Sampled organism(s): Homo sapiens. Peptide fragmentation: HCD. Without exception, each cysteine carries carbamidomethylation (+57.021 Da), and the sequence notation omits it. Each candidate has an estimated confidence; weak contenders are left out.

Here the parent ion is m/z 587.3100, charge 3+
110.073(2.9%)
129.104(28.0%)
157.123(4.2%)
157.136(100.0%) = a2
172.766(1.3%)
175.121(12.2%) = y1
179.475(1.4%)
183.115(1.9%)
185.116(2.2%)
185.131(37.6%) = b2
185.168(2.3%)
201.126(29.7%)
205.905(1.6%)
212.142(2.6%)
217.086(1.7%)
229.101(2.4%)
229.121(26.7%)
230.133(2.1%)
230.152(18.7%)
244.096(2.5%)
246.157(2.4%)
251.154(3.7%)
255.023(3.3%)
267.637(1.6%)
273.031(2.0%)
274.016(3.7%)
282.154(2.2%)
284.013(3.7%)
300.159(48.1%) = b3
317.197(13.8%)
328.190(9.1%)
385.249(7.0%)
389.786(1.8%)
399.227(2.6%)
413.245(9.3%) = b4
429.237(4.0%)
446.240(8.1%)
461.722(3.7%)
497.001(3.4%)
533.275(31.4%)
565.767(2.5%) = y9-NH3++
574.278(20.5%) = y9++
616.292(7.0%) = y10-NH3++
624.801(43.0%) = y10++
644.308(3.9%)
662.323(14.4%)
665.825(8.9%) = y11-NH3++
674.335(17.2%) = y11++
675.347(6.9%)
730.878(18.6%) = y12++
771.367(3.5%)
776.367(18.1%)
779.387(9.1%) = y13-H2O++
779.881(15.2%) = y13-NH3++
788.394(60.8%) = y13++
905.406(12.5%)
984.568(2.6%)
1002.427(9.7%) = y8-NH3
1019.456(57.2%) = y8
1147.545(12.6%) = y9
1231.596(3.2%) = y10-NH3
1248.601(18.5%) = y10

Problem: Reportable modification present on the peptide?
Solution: No, there is none to report.

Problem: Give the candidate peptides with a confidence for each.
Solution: ALDLVTKDDEDEKIR
Match probability: 99%
Next best: none in contention

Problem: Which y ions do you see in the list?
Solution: y1, y8, y9, y10, y11, y12 and y13.

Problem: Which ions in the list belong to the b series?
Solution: b2, b3 and b4.